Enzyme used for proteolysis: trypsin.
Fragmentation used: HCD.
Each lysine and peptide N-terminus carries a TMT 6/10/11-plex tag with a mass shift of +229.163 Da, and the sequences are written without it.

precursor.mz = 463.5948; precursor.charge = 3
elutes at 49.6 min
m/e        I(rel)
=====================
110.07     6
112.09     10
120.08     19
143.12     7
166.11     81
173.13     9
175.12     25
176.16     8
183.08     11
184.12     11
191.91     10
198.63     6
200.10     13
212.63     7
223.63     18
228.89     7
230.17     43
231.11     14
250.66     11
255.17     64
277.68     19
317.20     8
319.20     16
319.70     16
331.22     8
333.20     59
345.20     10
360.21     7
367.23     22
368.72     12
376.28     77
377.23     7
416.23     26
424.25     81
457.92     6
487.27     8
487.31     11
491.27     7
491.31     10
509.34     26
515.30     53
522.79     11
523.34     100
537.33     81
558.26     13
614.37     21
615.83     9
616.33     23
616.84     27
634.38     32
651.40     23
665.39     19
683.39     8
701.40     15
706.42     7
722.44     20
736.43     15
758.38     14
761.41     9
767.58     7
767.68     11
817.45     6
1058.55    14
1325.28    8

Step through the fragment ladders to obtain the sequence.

Precursor neutral mass is 1387.763 Da (m/z 463.5948, charge state 3+).

b series, reading in from the N-terminus, initial value a proton (1.007):
b1 345.20: +344.19 = D with the terminal +229.16
b2 416.23: +71.03 = A
b3 515.30: +99.07 = V
b4 614.37: +99.07 = V
b5 701.40: +87.03 = S
b? 1058.55: +357.15 = an unread stretch
The whole peptide (MH+ - H2O) lies 312.21 above the last b ion, matching possibly R + R

The steps fix DAVVS(357.15 Da)(312.21 Da), where a mass stands for residues that they leave open.

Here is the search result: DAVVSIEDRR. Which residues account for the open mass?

The gap of 357.15 is IED, calculated 357.154.
The gap of 312.21 is RR, calculated 312.202.
The peptide's calculated mass is 1387.762 Da.

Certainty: 99%
Peak identities: 175.12: y1 | 331.22: y2 | 166.11: y2 2+ | 223.63: y3 2+ | 522.79: y9 2+ | 345.20: b1 | 416.23: b2 | 515.30: b3 | 614.37: b4 | 701.40: b5 | 1058.55: b8 | 558.26: y4-NH3 | 758.38: y6-NH3 | 683.39: b5-H2O | 317.20: a1 | 487.31: a3 | 112.09: immonium R-NH3 | 230.17: tag ion
Probable second peptide in the scan: HGIQAQFK (3+), giving 376.28: y1 | 424.25: b2 | 523.34: y2 | 537.33: b3 | 651.40: y3 | 665.39: b4 | 722.44: y4 | 736.43: b5